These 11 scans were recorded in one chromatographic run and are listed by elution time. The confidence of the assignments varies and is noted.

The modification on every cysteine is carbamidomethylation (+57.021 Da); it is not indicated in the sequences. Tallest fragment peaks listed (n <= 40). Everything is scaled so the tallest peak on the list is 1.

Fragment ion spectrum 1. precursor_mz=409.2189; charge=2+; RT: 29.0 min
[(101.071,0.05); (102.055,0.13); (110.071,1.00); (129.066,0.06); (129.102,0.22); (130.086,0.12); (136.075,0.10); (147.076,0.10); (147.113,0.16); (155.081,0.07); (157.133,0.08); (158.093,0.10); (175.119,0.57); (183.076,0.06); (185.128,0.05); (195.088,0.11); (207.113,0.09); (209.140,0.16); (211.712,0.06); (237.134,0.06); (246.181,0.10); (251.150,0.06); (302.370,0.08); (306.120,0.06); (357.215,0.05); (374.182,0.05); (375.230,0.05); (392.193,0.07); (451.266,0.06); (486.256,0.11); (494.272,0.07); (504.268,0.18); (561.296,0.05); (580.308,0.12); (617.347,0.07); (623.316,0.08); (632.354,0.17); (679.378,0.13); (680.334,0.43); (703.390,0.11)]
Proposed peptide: EAIEEVK - confident, 99%
Formula: C35H60N8O14
Bond coverage: 5 of 6
Labelled peaks:
a1+	102.055
y1-H2O+	129.102
y1-NH3+	130.086
y1+	147.113
b2-H2O+	183.076
y2+	246.181
y3-H2O+	357.215
y3+	375.230
y4-H2O+	486.256
y4+	504.268
y5+	617.347

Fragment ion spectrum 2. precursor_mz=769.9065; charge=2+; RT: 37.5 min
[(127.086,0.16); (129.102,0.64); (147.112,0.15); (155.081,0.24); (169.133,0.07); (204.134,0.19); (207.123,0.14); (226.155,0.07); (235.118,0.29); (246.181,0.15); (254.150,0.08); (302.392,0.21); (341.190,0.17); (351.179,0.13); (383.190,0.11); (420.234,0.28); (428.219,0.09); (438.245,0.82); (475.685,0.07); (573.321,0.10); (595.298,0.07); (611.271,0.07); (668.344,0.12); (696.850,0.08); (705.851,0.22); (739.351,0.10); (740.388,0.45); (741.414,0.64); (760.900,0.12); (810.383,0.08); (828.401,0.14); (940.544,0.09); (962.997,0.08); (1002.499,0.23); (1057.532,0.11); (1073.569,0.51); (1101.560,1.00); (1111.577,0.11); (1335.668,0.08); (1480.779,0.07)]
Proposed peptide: SPSRPFQTTVPHGK - fairly confident, 90%
Formula: C68H107N21O20
Bond coverage: 6 of 13
Labelled peaks:
y1-H2O+	129.102
y1+	147.112
y2+	204.134
y3+	341.190
y4-H2O+	420.234
b4+	428.219
y4+	438.245
b12++	668.344
b13++	696.850
prec-H2O++	760.900
b9+	1002.499
a10+	1073.569
b10+	1101.560
y10+	1111.577
b12+	1335.668
Likely also present: GPVETKSEPPESEAKPAPTEVK, charge 3, m/z 769.73; its peaks: b2+ 155.081, y2+ 246.181, b3+ 254.150, b4+ 383.190, y5+ 573.321, y7+ 741.414, b8+ 828.401, y9+ 940.544

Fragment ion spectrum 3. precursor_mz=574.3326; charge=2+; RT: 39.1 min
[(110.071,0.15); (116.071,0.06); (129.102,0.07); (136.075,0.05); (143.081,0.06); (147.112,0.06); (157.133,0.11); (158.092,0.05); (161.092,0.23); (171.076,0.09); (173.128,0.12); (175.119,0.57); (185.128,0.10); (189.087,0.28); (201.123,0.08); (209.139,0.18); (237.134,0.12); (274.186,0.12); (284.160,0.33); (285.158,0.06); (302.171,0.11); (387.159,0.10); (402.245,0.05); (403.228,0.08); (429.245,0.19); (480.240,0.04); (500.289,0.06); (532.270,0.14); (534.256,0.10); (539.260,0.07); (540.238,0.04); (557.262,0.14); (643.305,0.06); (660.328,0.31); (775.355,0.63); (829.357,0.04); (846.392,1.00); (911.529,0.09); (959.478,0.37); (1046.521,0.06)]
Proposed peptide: HVNALIAPGQK - fairly confident, 90%
Formula: C51H86N16O14
Bond coverage: 3 of 10
Labelled peaks:
Imm-H	110.071
y1-H2O+	129.102
y1+	147.112
a2+	209.139
b2+	237.134
y4+	429.245
y9+	911.529

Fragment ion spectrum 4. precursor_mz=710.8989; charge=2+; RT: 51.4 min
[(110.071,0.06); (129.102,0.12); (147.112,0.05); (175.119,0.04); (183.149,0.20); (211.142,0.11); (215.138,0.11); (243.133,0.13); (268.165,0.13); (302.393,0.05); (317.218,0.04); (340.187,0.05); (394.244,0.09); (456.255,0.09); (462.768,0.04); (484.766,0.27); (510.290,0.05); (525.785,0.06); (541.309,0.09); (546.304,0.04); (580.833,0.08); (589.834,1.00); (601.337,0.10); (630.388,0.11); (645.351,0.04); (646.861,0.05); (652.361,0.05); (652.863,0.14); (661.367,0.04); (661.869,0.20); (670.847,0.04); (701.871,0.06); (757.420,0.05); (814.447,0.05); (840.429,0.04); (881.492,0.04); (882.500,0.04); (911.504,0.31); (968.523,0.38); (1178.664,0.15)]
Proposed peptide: LEPLGPGGVSGRPGK - confident, 99%
Formula: C62H105N19O19
Bond coverage: 7 of 14
Labelled peaks:
y1-H2O+	129.102
y1+	147.112
int PL-CO	183.149
int PL	211.142
a2+	215.138
b2+	243.133
int PLG	268.165
b3+	340.187
y10++	456.255
y11++	484.766
b5+	510.290
y12++	541.309
y13-H2O++	580.833
y13++	589.834
y6+	601.337
y14-H2O++	645.351
y9+	814.447
y10+	911.504
y11+	968.523
y13+	1178.664

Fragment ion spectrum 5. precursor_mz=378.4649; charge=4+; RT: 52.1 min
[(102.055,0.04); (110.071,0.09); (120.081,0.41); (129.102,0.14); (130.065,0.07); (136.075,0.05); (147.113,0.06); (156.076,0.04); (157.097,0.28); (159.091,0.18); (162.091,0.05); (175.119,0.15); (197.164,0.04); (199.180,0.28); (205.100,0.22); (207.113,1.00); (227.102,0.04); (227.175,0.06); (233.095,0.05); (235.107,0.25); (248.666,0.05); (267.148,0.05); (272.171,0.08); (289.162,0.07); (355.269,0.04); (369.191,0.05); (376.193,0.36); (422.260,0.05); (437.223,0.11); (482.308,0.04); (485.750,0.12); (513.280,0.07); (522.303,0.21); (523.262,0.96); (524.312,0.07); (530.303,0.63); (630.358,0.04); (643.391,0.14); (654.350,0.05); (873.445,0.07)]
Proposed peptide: KIIWPGGETEKPR - fairly confident, 90%
Formula: C69H111N19O19
Bond coverage: 6 of 12
Labelled peaks:
Imm-E	102.055
Imm-W	159.091
y1+	175.119
y2+	272.171
b3+	355.269
y8++	437.223
y9++	485.750
y5+	630.358
y8+	873.445

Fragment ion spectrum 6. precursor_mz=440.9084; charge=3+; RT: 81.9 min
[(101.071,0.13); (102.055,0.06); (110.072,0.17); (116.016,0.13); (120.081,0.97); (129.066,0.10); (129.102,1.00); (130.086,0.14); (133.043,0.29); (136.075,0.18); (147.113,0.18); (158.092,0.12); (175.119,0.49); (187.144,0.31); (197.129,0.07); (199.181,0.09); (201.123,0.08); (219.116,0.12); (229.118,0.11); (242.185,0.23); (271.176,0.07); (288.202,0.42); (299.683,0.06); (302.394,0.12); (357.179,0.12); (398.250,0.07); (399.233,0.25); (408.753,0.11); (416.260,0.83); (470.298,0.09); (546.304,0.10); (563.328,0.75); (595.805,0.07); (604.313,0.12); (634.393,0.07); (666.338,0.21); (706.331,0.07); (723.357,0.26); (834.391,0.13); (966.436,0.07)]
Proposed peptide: LKLDQCFQLR - confident, 99%
Formula: C58H97N17O16S
Bond coverage: 9 of 9
Labelled peaks:
Imm-Q	101.071
Imm-F	120.081
Imm-C(cam)	133.043
y1-NH3+	158.092
y1+	175.119
int LD-CO	201.123
int LD	229.118
b2+	242.185
y2-NH3+	271.176
y2+	288.202
b5++	299.683
int LDQ	357.179
y3-H2O+	398.250
y3-NH3+	399.233
y3+	416.260
b4+	470.298
y4-NH3+	546.304
y4+	563.328
y9-NH3++	595.805
y9++	604.313
y5-NH3+	706.331
y5+	723.357
y6-NH3+	834.391
y7+	966.436

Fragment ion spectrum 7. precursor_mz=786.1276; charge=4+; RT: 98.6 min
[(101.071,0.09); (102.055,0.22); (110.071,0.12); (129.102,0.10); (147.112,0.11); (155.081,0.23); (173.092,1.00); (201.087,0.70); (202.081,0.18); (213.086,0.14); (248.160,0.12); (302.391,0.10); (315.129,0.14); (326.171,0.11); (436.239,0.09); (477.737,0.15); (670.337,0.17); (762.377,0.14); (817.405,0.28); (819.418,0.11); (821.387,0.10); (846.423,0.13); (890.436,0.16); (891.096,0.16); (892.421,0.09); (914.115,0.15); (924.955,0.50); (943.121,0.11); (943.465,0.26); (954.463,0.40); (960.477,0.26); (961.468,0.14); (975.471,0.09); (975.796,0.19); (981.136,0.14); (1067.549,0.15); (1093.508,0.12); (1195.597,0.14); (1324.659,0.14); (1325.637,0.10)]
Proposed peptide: AENSADQQQHLAPDLAQEQIHFSFSTTK - confident, 99%
Formula: C135H205N39O48
Bond coverage: 16 of 27
Labelled peaks:
Imm-Q	101.071
Imm-E	102.055
Imm-H	110.071
y1-H2O+	129.102
y1+	147.112
a2+	173.092
b2+	201.087
int NS	202.081
int PD	213.086
y2+	248.160
b3+	315.129
int PDL	326.171
y4+	436.239
y8++	477.737
y6+	670.337
y13++	762.377
y7+	817.405
y23+++	890.436
y24+++	914.115
y16++	924.955
y25+++	943.121
y25+++ isotope	943.465
y8+	954.463
y17++	960.477
y26+++	981.136
y9+	1067.549
y10+	1195.597
y11+	1324.659

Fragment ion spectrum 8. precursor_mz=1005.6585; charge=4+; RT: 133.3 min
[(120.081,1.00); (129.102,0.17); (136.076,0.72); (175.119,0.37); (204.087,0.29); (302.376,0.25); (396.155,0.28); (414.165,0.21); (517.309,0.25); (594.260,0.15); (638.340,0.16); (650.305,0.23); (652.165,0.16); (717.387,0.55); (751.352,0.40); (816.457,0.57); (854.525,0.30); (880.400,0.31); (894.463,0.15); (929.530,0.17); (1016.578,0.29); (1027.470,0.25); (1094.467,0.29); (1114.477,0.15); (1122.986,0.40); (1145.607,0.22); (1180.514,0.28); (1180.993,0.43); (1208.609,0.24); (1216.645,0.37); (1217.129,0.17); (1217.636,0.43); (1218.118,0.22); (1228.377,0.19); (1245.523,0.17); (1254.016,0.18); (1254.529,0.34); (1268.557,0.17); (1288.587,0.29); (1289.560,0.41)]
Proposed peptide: YSYYTCDCDLTAFDGPYCNHDIGGFFETGTWMR - fairly confident, 90%
Formula: C178H239N43O57S4
Bond coverage: 13 of 32
Labelled peaks:
Imm-F	120.081
Imm-Y	136.076
y1+	175.119
b3-H2O+	396.155
b3+	414.165
y5+	650.305
y6+	751.352
y7+	880.400
y8+	1027.470
y18++	1094.467
y19-NH3++	1114.477
y19++	1122.986
y20++	1180.514
b9+	1228.377
y21-NH3++	1245.523
y21++	1254.016
y21++ isotope	1254.529
y11+	1288.587
y22++	1289.560

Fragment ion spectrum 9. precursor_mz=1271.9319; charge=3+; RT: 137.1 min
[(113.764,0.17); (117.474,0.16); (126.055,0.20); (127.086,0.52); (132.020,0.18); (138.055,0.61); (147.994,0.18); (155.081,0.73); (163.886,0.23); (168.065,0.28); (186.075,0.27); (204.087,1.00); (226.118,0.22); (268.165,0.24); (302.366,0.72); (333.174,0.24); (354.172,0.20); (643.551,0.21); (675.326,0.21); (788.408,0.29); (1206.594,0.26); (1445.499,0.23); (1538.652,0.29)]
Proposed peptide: GPLPGVEFVLEHDGEEAPQQFSEDGDFVIDNLEGK - tentative, 60%
Labelled peaks:
a2+	127.086
b2+	155.081
b3+	268.165
y3+	333.174
int PQQ	354.172
y6+	675.326
y7+	788.408
y11+	1206.594

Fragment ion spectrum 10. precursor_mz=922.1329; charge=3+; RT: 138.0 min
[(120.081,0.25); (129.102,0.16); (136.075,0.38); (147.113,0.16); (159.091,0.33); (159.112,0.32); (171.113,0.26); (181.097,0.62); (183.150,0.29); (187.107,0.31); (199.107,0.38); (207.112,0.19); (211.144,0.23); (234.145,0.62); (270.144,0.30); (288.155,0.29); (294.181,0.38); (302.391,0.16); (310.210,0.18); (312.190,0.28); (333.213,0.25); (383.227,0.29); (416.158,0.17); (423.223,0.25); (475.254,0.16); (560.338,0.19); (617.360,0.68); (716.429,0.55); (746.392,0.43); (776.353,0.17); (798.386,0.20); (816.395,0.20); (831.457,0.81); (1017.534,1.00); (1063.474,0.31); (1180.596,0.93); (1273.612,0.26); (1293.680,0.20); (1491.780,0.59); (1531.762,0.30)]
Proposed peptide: SVTISCSVGGDPLPTLYWDVGNLVSK - tentative, 50%; SVTLSCSVGGDPLPTLYWDVGNLVSK - tentative, 50%
Mass alone cannot separate the I and L versions.
Labelled peaks for the first candidate:
y1-H2O+	129.102
Imm-Y	136.075
y1+	147.113
Imm-W	159.091
a2+	159.112
int PT-CO	171.113
int PT-H2O	181.097
int PL-CO	183.150
b2+	187.107
int PT	199.107
int PL	211.144
y2+	234.145
b3-H2O+	270.144
b3+	288.155
int LPT-H2O	294.181
int LPT	312.190
y3+	333.213
b4-H2O+	383.227
int DPLP	423.223
int PTLY	475.254
y5+	560.338
y6+	617.360
y7+	716.429
y13++	746.392
int PTLYWD	776.353
b8-H2O+	816.395
y8+	831.457
y9+	1017.534
b11+	1063.474
y10+	1180.596
b13+	1273.612
y11+	1293.680
y13+	1491.780

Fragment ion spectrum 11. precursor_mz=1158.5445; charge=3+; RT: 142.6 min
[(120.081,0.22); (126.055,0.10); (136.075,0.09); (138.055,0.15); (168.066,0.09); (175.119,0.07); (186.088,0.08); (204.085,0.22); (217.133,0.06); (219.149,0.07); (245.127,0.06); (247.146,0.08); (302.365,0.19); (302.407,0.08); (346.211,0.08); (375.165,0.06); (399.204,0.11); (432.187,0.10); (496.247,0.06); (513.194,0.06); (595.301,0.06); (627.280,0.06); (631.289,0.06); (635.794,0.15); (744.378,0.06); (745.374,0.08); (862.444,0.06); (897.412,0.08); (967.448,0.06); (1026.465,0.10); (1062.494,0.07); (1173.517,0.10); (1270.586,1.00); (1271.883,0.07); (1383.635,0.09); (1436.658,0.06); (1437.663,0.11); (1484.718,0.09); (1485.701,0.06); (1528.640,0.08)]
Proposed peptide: FVVLDDDYIGDEFIGQYTIPFECLQTGYR - fairly confident, 90%
Formula: C160H229N35O50S
Bond coverage: 12 of 28
Labelled peaks:
Imm-F	120.081
Imm-Y	136.075
y1+	175.119
int GQ	186.088
int PF-CO	217.133
a2+	219.149
int PF	245.127
b2+	247.146
b3+	346.211
y4+	496.247
y10-NH3++	627.280
y10++	635.794
y7+	897.412
b8+	967.448
y8+	1026.465
b9-H2O+	1062.494
y9+	1173.517
y10+	1270.586
y11+	1383.635
y12+	1484.718
y12+ isotope	1485.701
b13+	1528.640

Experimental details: Organisms in this study: Mus musculus and Rattus norvegicus. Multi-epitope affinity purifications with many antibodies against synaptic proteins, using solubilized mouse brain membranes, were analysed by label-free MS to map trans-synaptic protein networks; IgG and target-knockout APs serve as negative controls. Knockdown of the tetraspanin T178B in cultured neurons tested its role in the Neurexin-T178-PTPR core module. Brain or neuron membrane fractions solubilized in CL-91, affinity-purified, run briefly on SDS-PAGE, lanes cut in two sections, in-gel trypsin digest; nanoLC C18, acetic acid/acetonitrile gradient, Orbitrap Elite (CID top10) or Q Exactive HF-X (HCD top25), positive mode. Recorded for this sample: material: brain membrane fraction; treatment: none (input membranes); method: Q Exactive HF-X, HCD top25. For digestion, trypsin was used. The technique used to fragment the peptides was HCD.